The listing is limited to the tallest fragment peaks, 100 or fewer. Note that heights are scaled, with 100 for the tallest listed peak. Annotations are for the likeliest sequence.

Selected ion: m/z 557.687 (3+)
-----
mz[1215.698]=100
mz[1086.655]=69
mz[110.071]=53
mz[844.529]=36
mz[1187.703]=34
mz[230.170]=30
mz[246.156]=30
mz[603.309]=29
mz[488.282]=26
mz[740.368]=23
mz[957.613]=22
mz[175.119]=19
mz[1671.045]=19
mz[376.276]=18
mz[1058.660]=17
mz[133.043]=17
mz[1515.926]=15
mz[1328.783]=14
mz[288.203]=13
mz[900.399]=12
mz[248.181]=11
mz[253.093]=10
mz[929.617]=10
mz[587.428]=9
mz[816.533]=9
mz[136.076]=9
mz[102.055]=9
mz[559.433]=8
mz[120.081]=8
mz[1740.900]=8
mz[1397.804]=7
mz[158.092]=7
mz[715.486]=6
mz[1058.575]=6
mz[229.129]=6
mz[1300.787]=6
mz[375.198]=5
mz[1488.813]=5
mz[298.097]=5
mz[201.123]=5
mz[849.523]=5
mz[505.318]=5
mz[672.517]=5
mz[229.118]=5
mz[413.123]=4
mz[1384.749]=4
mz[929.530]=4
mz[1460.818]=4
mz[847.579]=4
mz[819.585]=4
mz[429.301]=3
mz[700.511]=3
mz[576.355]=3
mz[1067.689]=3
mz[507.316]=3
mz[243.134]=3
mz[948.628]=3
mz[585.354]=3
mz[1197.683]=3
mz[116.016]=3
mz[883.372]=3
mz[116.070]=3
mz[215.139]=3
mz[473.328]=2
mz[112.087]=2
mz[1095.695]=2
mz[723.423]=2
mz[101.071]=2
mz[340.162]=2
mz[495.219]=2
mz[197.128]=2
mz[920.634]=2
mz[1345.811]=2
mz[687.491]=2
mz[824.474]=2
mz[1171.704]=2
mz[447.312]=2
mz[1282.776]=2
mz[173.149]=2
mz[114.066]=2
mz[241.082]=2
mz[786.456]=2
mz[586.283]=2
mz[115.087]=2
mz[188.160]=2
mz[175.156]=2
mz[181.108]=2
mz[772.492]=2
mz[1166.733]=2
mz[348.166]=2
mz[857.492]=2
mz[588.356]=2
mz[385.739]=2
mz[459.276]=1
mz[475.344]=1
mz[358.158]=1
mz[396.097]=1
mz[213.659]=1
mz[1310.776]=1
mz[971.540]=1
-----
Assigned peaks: y1 at 376.276 | y2 at 505.318 | y3 at 576.355 | y4 at 723.423 | y5 at 824.474 | y6 at 971.540 | b1 at 587.428 | b2 at 700.511 | b3 at 847.579 | b4 at 948.628 | b5 at 1095.695 | b6 at 1166.733 | a1 at 559.433 | a2 at 672.517 | a3 at 819.585 | a4 at 920.634 | p at 1671.045 | immonium E at 102.055 | immonium F at 120.081 | whole tag at 230.170
Shortlist:
#1 [TMT6plex]-K[TMT6plex]IFTFAEK[TMT6plex] (90%)
Molecular formula: C72[13C]12H134N13[15N]3O18 | Theoretical neutral mass: 1670.0376 Da | Protein's organism: Homo sapiens | Stretches of unproven order: none

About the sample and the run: The sample material stems from Homo sapiens. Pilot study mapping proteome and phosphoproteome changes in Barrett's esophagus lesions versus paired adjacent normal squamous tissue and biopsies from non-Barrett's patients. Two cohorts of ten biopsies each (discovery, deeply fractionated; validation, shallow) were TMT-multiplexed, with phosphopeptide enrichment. Sample details: material: esophageal biopsy; multiplexed: Barrett's esophagus, paired adjacent normal and non-Barrett's control biopsies. Cleavage enzyme: trypsin. Acquisition instrument: Q Exactive HF-X. Where isotope peaks gave a fragment's charge, it was converted to its singly charged m/z.